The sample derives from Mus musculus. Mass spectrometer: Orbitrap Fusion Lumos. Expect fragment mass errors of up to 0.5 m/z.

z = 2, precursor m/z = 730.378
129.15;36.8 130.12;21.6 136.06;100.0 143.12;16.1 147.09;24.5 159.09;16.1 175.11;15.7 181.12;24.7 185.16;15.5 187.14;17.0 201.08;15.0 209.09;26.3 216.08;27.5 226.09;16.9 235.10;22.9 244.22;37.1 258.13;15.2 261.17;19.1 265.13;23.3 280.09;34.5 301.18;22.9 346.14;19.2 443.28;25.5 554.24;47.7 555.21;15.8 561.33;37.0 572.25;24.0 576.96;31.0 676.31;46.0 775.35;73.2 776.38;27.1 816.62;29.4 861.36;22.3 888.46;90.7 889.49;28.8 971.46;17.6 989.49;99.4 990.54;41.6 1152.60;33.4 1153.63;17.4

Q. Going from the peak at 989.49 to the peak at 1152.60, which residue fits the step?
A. The step is 163.11; tyrosine (Y) has residue mass 163.06 and matches it.

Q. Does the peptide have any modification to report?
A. Yes: cyclisation to pyroglutamate on the N-terminus.

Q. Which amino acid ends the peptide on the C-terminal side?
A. That is lysine (K).

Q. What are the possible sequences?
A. [Gln->pyro-Glu]-QPVYTLVDREEK (confident)

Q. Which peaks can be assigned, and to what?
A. 129.15 -> y1-H2O; 136.06 -> imm(Y); 147.09 -> y1; 181.12 -> a2; 209.09 -> b2; 258.13 -> y2-H2O; 280.09 -> a3; 443.28 -> a4; 554.24 -> b5-H2O; 561.33 -> y4; 572.25 -> b5; 576.96 -> y9 2+; 676.31 -> y5; 775.35 -> y6; 776.38 -> y6 M+1; 888.46 -> y7; 889.49 -> y7 M+1; 971.46 -> y8-H2O; 989.49 -> y8; 990.54 -> y8 M+1; 1152.60 -> y9; 1153.63 -> y9 M+1

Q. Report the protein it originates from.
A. Protein jagged-1 (Jag1, Q9QXX0), residues 1173 to 1184.

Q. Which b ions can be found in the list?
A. b2 and b5.

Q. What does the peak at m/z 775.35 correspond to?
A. The ion y6 accounts for m/z 775.35: the last 6 residues (VDREEK), charge 1+.

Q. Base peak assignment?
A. Peak m/z 136.06 -> imm(Y): the immonium ion of tyrosine.